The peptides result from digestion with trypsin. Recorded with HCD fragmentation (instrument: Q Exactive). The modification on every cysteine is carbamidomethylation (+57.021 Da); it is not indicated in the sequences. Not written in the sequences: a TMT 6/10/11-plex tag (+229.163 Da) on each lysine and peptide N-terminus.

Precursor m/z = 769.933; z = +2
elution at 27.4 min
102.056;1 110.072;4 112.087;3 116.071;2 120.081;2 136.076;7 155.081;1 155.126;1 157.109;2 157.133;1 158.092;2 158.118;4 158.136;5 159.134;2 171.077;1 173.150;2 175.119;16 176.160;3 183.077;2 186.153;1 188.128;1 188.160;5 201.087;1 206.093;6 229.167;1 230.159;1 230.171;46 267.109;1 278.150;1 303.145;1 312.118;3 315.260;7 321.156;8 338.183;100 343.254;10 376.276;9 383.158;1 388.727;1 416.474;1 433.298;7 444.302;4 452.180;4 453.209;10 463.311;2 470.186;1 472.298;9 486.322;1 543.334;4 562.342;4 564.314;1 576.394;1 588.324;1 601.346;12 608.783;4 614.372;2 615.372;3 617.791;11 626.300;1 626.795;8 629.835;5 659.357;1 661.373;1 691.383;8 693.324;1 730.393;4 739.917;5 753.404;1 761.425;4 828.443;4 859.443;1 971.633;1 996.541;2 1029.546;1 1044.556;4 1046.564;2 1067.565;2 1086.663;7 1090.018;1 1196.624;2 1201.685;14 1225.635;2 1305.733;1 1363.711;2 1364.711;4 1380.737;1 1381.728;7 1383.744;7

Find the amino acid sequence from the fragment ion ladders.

The precursor has m/z 769.933 and charge 2+, which gives a neutral mass of 1537.851 Da.

y ions in order from the C-terminus, measured from water plus a proton (19.018):
y1 175.119: +156.101 = R
y2 338.183: +163.064 = Y
y3 453.209: +115.026 = D
y? 996.541: +543.332 = a gap that could be K(+229.16) + W
y? 1067.565: +71.024 = A
y? 1196.624: +129.059 = E
Subtract the last y ion from the whole peptide (MH+): 342.23 = L/I with the terminal +229.16

b ladder from the N-terminus, baseline proton = 1.007:
b1 343.254: +342.247 = L/I with the terminal +229.16
b2 472.298: +129.044 = E
b3 543.334: +71.036 = A
b4 614.372: +71.038 = A
b5 971.633: +357.261 = K(+229.16)
b6 1086.663: +115.030 = D
b7 1201.685: +115.022 = D
Spacing between the final b ion and MH+ minus water: 319.16 = a gap that could be R + Y

With a calculated mass of 1537.851 Da, LEAAKDDYR is the matched peptide. The steps do not tell L from I, so the letters chosen there are not shown by the ladders.

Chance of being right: 99%
Labelled peaks: 102.06 Imm-E | 112.09 Imm-R-NH3 | 136.08 Imm-Y | 157.11 y1-H2O | 158.09 y1-NH3 | 175.12 y1 | 183.08 int(EA-H2O) | 201.09 int(EA) | 230.17 whole tag | 315.26 a1 | 321.16 y2-NH3 | 338.18 y2 | 343.25 b1 | 444.30 a2 | 453.21 y3 | 472.30 b2 | 486.32 b5++ | 543.33 b3 | 588.32 int(KDD) | 601.35 b7++ | 614.37 b4 | 659.36 int(AKDD) | 761.43 prec-NH3++ | 971.63 b5 | 996.54 y6 | 1067.57 y7 | 1086.66 b6 | 1196.62 y8 | 1201.69 b7